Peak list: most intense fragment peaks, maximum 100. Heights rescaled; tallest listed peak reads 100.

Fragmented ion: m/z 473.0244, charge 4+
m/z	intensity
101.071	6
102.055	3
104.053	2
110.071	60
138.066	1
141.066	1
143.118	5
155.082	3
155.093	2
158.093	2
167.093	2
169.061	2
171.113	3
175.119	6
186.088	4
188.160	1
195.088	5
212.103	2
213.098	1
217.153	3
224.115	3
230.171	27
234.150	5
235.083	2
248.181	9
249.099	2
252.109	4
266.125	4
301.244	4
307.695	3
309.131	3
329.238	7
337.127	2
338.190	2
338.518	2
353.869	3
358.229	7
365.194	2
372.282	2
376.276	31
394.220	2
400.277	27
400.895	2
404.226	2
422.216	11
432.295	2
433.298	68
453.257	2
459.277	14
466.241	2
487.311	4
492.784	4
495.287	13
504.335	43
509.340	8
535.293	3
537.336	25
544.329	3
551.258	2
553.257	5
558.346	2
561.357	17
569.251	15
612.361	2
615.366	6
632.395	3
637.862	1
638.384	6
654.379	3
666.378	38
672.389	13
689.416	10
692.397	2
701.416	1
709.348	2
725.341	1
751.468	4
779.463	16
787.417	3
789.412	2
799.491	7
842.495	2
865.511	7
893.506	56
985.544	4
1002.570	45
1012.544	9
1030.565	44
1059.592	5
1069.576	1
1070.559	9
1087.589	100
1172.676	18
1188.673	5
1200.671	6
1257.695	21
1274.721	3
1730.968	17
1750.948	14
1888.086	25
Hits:
#1 (+229.16)-VAHEINHGIGQAGK(+229.16) | 99%
Calculated mass: 1888.0685 Da
Precursor error: +0.0 ppm
Matched intensity: 76%
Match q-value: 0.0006
Taxon: Homo sapiens
Order not fixed by the main ion series: none
Labelled peaks: 101.071 immonium Q | 102.055 immonium E | 110.071 immonium H | 143.118 int(GI-CO) | 158.093 int(GQ-CO) | 167.093 int(HG-CO) | 171.113 int(GI) | 186.088 int(GQ) | 195.088 int(HG) | 217.153 y2++ | 224.115 int(NH-CO) | 230.171 cleaved tag | 252.109 int(NH) | 301.244 a1 | 309.131 int(NHG) | 329.238 b1 | 365.194 int(INH) | 372.282 a2 | 376.276 y1 | 400.277 b2 | 400.895 b9+++ | 422.216 int(INHG) | 433.298 y2 | 487.311 y3-NH3 | 504.335 y3 | 509.340 a3 | 535.293 b8-H2O++ | 537.336 b3 | 612.361 y10++ | 615.366 y4-NH3 | 632.395 y4 | 638.384 a4 | 666.378 b4 | 672.389 y5-NH3 | 689.416 y5 | 751.468 a5 | 779.463 b5 | 842.495 y7-NH3 | 865.511 a6 | 893.506 b6 | 1002.570 a7 | 1030.565 b7 | 1059.592 a8 | 1069.576 b8-H2O | 1070.559 b8-NH3 | 1087.589 b8 | 1172.676 a9 | 1200.671 b9 | 1257.695 b10

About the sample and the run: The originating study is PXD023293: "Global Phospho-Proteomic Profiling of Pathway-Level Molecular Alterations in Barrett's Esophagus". The sample was sourced from Homo sapiens. Pilot study mapping proteome and phosphoproteome changes in Barrett's esophagus lesions versus paired adjacent normal squamous tissue and biopsies from non-Barrett's patients. Two cohorts of ten biopsies each (discovery, deeply fractionated; validation, shallow) were TMT-multiplexed, with phosphopeptide enrichment. Sample details: material: esophageal biopsy; multiplexed: Barrett's esophagus, paired adjacent normal and non-Barrett's control biopsies. For digestion, trypsin was used. The measurements were made on Q Exactive HF-X. Processing: isotope clusters collapsed and converted to charge 1; other peaks left as measured.